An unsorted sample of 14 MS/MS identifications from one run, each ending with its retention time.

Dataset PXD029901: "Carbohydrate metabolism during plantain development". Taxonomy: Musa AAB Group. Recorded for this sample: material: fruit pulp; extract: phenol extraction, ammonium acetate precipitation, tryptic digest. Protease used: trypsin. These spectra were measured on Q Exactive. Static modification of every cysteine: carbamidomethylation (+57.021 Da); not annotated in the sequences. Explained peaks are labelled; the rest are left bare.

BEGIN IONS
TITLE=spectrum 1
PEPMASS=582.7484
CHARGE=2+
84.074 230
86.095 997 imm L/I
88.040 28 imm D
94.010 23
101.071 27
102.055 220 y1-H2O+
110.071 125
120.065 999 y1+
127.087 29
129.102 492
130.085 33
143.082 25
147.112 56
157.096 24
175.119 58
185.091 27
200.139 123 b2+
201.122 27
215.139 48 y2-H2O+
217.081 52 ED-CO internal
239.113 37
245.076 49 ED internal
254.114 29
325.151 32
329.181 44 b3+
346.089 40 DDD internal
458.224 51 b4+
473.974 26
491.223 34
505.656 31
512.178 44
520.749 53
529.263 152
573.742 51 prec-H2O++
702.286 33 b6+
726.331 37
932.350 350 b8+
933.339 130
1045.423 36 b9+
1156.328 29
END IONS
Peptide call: AKEEEDDDLT
Confidence: secure
Other contenders: none
Elution time: 18.9 minutes

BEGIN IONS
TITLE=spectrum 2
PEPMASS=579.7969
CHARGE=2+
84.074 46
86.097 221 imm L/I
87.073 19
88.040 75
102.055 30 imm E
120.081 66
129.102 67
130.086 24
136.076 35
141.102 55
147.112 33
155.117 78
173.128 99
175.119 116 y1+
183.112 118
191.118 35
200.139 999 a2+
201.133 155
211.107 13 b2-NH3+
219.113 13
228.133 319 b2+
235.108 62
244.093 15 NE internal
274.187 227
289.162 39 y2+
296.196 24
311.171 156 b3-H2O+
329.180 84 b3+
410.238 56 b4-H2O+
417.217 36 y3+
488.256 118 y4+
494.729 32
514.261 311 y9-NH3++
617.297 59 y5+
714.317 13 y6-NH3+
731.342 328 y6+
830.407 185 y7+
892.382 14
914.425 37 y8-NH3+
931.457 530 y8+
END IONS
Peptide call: NITVNEAQNR
Confidence: secure
Other contenders: none
Elution time: 21.3 minutes

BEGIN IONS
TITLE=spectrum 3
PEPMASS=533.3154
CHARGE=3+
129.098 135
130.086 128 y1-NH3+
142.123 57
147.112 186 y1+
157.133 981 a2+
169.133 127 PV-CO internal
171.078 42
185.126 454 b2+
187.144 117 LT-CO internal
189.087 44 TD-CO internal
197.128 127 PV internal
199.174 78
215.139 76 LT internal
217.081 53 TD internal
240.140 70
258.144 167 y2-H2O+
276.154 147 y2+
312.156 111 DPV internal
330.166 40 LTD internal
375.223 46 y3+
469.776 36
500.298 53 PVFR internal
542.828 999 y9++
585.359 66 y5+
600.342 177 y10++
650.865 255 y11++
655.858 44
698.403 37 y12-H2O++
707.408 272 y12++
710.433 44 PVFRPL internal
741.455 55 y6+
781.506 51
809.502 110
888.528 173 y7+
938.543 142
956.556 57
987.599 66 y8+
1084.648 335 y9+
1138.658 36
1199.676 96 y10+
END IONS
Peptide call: ALLTDPVFRPLVEK
Confidence: secure
Other contenders: none
Elution time: 35.0 minutes

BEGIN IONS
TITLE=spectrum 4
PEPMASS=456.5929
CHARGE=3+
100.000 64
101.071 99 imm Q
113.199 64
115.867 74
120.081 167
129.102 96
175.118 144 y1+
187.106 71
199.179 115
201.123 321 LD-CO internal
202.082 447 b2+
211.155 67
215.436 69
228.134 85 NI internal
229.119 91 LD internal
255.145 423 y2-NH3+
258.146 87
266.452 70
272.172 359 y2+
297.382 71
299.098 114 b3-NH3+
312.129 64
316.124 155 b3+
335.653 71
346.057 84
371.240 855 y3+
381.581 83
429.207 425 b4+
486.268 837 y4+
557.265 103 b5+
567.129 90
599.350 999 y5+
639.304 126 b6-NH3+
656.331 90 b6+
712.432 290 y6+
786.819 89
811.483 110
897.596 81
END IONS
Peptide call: NSNIQVLLDVPR
Confidence: secure
Other contenders: none
Elution time: 35.0 minutes

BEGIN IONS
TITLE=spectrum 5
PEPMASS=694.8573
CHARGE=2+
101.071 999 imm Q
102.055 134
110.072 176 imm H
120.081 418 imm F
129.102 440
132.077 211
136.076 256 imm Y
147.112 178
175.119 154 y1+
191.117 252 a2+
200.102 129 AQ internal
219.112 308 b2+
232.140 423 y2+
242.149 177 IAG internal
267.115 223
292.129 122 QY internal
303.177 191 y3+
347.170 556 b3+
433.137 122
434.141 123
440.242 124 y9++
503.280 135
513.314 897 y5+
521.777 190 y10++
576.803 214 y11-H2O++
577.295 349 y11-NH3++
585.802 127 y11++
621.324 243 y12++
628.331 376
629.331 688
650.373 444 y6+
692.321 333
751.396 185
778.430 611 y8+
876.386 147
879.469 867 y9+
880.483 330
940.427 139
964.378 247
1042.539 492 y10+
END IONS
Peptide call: FAQYTGAHPIAGR
Confidence: secure
Other contenders: none
Elution time: 25.4 minutes

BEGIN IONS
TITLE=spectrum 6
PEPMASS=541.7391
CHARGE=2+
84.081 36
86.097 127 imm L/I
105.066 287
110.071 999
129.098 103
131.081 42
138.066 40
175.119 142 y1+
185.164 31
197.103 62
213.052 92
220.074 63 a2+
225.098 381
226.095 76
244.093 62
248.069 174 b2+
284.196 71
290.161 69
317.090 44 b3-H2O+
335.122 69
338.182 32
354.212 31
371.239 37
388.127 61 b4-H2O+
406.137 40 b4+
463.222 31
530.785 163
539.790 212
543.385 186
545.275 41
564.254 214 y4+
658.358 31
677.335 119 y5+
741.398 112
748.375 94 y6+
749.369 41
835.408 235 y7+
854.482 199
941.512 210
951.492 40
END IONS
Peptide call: SCSAITQCR
Confidence: secure
Other contenders: none
Elution time: 17.6 minutes

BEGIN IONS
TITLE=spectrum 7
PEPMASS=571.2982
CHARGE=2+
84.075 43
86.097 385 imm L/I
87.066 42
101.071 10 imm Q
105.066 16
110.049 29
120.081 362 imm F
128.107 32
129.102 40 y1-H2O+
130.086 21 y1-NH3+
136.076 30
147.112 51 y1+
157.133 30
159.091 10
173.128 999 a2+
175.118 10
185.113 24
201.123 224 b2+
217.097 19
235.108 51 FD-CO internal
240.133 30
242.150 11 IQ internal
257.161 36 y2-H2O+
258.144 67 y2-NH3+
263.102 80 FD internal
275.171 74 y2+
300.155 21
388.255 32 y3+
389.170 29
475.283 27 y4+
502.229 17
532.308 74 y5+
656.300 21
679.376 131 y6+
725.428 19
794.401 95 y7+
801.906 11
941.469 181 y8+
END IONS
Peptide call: SIFDFGSIQK
Confidence: secure
Other contenders: none
Elution time: 36.3 minutes

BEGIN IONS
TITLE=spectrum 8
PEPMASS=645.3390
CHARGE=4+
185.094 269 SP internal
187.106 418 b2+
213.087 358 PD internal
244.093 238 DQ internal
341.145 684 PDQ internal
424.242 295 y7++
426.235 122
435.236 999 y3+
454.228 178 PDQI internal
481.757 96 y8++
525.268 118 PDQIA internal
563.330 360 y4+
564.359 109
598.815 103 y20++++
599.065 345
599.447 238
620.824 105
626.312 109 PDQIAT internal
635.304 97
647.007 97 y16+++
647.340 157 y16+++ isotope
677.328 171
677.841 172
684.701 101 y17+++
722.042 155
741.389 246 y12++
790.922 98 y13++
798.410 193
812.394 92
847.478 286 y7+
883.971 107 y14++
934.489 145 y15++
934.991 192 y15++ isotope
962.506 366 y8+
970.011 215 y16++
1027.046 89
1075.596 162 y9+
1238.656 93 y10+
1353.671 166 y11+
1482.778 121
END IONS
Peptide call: VSPDQIATWVKDYIDGNLKPYR
Confidence: secure
Other contenders: none
Elution time: 43.2 minutes

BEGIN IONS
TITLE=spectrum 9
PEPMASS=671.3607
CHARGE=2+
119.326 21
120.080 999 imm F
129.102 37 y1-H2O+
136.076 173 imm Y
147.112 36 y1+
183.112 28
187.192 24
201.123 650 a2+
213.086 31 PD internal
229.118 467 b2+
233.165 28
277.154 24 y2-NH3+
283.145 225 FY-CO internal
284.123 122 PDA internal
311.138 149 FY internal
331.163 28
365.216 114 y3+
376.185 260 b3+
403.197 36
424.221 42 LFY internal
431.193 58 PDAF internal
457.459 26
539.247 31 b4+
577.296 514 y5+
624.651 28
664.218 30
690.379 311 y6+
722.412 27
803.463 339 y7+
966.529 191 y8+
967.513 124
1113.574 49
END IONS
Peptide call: DLFYLLPDAFK
Confidence: secure
Other contenders: none
Elution time: 43.8 minutes

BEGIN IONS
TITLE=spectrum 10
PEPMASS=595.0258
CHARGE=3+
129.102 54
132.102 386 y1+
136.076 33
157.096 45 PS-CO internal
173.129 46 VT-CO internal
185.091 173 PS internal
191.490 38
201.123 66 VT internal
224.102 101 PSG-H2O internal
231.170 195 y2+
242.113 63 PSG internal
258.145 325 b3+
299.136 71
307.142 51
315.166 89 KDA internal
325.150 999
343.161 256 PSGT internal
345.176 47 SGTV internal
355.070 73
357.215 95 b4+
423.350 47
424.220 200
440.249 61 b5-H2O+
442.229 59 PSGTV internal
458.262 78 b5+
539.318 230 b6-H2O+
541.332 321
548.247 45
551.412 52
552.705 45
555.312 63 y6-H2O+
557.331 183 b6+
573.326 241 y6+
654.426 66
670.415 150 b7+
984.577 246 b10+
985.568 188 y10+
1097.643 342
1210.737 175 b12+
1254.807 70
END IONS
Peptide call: SGIVTVIKDALIPSGTVI
Confidence: secure
Other contenders: none
Elution time: 43.2 minutes

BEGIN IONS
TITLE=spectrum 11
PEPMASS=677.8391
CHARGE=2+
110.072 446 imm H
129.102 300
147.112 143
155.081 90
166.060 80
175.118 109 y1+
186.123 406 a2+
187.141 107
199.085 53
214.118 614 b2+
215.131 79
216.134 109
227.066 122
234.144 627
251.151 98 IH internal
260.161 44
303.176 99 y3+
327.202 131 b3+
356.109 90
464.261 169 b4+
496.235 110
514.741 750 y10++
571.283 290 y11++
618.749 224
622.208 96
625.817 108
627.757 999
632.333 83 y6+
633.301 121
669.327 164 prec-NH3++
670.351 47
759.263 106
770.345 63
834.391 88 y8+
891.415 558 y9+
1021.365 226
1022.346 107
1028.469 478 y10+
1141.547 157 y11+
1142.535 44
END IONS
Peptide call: NVIHGSDSIEGAR
Confidence: secure
Other contenders: none
Elution time: 23.0 minutes

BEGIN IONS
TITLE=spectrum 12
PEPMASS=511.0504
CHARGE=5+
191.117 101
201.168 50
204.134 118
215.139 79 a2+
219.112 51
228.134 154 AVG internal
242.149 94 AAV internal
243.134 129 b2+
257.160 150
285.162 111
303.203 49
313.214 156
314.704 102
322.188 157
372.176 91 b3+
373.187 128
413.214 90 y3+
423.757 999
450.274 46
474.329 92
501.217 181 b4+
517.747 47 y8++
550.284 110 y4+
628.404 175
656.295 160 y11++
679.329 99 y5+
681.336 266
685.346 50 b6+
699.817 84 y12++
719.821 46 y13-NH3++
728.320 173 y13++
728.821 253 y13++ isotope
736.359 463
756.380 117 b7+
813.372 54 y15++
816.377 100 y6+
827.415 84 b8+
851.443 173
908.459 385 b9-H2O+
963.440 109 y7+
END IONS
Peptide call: IEEEIAAAVAVGSGGYAFHEHHEK
Confidence: secure
Other contenders: none
Elution time: 32.1 minutes

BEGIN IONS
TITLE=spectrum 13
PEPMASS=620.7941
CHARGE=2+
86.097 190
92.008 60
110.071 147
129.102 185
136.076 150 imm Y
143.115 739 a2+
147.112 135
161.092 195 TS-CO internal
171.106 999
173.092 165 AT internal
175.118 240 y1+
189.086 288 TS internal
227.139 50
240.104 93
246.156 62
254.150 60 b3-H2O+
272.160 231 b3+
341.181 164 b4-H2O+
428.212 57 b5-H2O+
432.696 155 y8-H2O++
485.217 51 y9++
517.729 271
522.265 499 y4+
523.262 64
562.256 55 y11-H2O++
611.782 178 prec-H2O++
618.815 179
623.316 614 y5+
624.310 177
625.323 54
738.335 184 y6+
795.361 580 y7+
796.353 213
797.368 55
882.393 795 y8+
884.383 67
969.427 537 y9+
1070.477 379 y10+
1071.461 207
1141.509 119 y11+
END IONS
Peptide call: VATSSGDTPSYR
Confidence: secure
Other contenders: none
Elution time: 21.6 minutes

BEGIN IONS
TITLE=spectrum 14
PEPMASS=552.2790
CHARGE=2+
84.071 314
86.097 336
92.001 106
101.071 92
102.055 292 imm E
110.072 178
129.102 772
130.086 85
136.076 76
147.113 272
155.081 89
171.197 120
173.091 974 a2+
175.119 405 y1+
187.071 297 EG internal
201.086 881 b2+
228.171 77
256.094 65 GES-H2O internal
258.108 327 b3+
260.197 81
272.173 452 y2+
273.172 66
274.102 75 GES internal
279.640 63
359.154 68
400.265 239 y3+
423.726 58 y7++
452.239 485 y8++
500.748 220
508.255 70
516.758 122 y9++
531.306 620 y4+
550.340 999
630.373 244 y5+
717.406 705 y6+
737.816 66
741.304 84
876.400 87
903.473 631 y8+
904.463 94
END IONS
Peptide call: AEGESVMKPR
Confidence: secure
Other contenders: none
Elution time: 16.7 minutes